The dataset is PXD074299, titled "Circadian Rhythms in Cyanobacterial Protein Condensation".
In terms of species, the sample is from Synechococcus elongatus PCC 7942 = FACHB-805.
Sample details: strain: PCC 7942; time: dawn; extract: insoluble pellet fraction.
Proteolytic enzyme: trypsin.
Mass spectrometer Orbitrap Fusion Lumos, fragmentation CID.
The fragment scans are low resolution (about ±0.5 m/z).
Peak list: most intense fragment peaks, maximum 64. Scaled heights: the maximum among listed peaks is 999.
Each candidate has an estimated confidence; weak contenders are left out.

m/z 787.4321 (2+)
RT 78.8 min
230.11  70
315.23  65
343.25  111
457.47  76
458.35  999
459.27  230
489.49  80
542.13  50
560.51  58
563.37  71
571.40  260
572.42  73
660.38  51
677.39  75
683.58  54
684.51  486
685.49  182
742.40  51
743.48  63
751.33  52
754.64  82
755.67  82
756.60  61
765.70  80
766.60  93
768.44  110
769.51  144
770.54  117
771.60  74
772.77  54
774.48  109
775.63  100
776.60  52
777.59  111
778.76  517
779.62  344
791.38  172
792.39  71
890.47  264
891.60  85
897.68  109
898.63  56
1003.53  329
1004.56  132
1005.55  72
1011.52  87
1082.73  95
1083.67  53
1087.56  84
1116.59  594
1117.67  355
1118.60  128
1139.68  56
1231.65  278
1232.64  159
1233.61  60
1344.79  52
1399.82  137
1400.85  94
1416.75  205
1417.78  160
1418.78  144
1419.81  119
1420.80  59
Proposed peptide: [TMT6plex]-LDILVNNAGMER (prob. 0.99)
Mods: a TMT 6/10/11-plex tag on the N-terminus
Calculated mass: 1572.8497 Da
Precursor error: -0.0 ppm
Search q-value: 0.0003
Observed mass: 1572.850 Da
Labelled peaks: 315.23 is a1 | 343.25 is b1 | 458.35 is b2 | 459.27 is b2 isotope | 563.37 is y5 | 571.40 is b3 | 572.42 is b3 isotope | 660.38 is y6-NH3 | 677.39 is y6 | 684.51 is b4 | 685.49 is b4 isotope | 778.76 is precursor-H2O++ | 791.38 is y7 | 792.39 is y7 isotope | 890.47 is y8 | 891.60 is y8 isotope | 897.68 is b6 | 898.63 is b6 isotope | 1003.53 is y9 | 1004.56 is y9 isotope | 1011.52 is b7 | 1082.73 is b8 | 1083.67 is b8 isotope | 1116.59 is y10 | 1117.67 is y10 isotope | 1139.68 is b9 | 1231.65 is y11 | 1232.64 is y11 isotope | 1399.82 is b11 | 1400.85 is b11 isotope